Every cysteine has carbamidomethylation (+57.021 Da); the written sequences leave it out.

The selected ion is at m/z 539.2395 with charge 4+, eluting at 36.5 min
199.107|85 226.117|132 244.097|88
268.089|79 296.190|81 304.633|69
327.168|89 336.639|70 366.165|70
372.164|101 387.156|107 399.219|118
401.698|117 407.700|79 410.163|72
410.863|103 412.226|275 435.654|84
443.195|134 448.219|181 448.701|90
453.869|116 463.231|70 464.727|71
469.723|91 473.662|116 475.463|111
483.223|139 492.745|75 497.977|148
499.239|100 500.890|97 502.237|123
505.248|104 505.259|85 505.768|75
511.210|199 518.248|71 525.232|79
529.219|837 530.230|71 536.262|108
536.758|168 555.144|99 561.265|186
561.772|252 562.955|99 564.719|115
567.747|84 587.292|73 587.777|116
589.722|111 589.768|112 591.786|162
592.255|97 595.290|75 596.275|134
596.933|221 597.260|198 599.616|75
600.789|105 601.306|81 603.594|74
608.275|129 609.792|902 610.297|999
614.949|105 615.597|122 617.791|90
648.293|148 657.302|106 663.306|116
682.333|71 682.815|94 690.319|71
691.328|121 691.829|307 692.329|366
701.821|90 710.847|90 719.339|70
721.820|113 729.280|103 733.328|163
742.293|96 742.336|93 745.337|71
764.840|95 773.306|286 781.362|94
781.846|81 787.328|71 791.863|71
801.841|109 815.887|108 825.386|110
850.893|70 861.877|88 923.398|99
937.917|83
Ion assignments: 923.398 (y8), 561.265 (y10++), 609.792 (y11++), 691.328 (y12++), 764.840 (y13++), 199.107 (b2), 327.168 (b3), 529.219 (b5), 773.306 (b7), 600.789 (y11-H2O++), 682.333 (y12-H2O++), 511.210 (b5-H2O), 608.275 (b6-H2O), 525.232 (internal PQDSP), 610.297 (y11++ isotope)
Putative IDs:
- TPQDSPM[+15.9949]YPVVPVHLDGTF + a calcium ion in place of two protons (+37.947 Da) (site open), probability 40%
- something else, probability 60%

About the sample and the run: Sample species: Mus musculus. Recorded for this sample: material: spleen macrophages; health: beta-thalassemia; genotype: Hbbth3/+ (heterozygous beta1/beta2 globin deletion). Peptides were produced with trypsin as the protease. Measurements were performed with timsTOF Pro 2 as the instrument.